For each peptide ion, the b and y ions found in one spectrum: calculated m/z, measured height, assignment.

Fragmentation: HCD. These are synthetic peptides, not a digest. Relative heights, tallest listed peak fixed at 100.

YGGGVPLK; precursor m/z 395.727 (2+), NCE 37
1. (357.250,100) y3
2. (147.113,36) y1
3. (260.197,26) y2
4. (627.382,9) y7
5. (221.092,8) b2
6. (335.135,4) b4
7. (570.361,3) y6
8. (456.318,2) y4
9. (278.114,2) b3
10. (434.203,1) b5
11. (513.340,1) y5

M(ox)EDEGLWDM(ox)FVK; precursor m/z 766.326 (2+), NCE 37
1. (277.085,100) b2
2. (392.112,90) b3
3. (147.113,81) y1
4. (393.250,69) y3
5. (246.181,62) y2
6. (655.312,56) y5
7. (841.391,54) y6
8. (540.285,53) y4
9. (1011.497,20) y8
10. (578.176,13) b5
11. (521.155,11) b4
12. (954.475,9) y7
13. (1140.539,8) y9
14. (1255.566,8) y10
15. (691.260,8) b6
16. (992.367,4) b8
17. (877.340,2) b7
18. (421.199,2) y6(2+)
19. (1384.609,2) y11

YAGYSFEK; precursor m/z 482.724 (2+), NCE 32
1. (730.341,100) y6
2. (801.378,68) y7
3. (235.108,33) b2
4. (510.256,22) y4
5. (276.155,14) y2
6. (423.224,14) y3
7. (673.319,8) y5
8. (147.113,8) y1
9. (292.129,7) b3
10. (455.193,1) b4

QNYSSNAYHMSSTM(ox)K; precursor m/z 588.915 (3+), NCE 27
1. (680.287,100) y12(2+)
2. (636.771,64) y11(2+)
3. (761.819,58) y13(2+)
4. (593.255,25) y10(2+)
5. (419.183,19) y7(2+)
6. (243.109,18) b2
7. (837.359,17) y7
8. (700.300,14) y6
9. (536.234,13) y9(2+)
10. (569.260,11) y5
11. (500.715,10) y8(2+)
12. (818.840,9) y14(2+)
13. (1000.423,9) y8
14. (147.113,4) y1
15. (482.228,3) y4
16. (294.148,2) y2

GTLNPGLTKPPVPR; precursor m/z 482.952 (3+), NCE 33
1. (565.346,100) y5
2. (531.327,88) y10(2+)
3. (588.343,21) b12(2+)
4. (588.348,21) y11(2+)
5. (283.176,20) y5(2+)
6. (468.293,17) y4
7. (794.488,16) y7
8. (159.076,12) b2
9. (693.441,10) y6
10. (482.801,10) y9(2+)
11. (644.890,9) y12(2+)
12. (272.172,8) y2
13. (483.256,6) b5
14. (964.594,4) y9
15. (1061.647,4) y10
16. (175.119,3) y1
17. (907.572,3) y8
18. (454.290,3) y8(2+)
19. (386.203,2) b4
20. (347.224,2) y6(2+)
21. (371.240,1) y3
22. (234.650,1) y4(2+)
23. (397.748,1) y7(2+)
24. (186.124,1) y3(2+)

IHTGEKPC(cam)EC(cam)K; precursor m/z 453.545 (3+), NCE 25
1. (554.742,100) y9(2+)
2. (251.150,37) b2
3. (693.269,16) y5
4. (347.138,12) y5(2+)
5. (623.271,11) y10(2+)
6. (504.218,11) y8(2+)
7. (307.143,9) y2
8. (147.113,5) y1
9. (411.186,4) y6(2+)
10. (606.760,3) b10(2+)
11. (352.198,3) b3

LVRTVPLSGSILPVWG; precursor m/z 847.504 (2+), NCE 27
1. (1236.767,100) b12
2. (458.240,79) y4
3. (262.119,56) y2
4. (1432.889,28) b14
5. (1123.683,22) b11
6. (569.377,18) b5
7. (618.887,15) b12(2+)
8. (667.414,14) b13(2+)
9. (809.988,13) b15(2+)
10. (571.324,12) y5
11. (562.345,7) b11(2+)
12. (505.803,7) b10(2+)
13. (1010.599,7) b10
14. (716.948,6) b14(2+)
15. (1125.630,4) y11
16. (779.514,4) b7
17. (866.546,3) b8
18. (361.187,2) y3
19. (923.567,2) b9
20. (369.261,2) b3
21. (462.287,1) b9(2+)
22. (666.430,1) b6
23. (470.309,1) b4
24. (433.777,1) b8(2+)
25. (915.493,1) y9
26. (213.160,1) b2
27. (1224.699,1) y12
28. (684.408,1) y6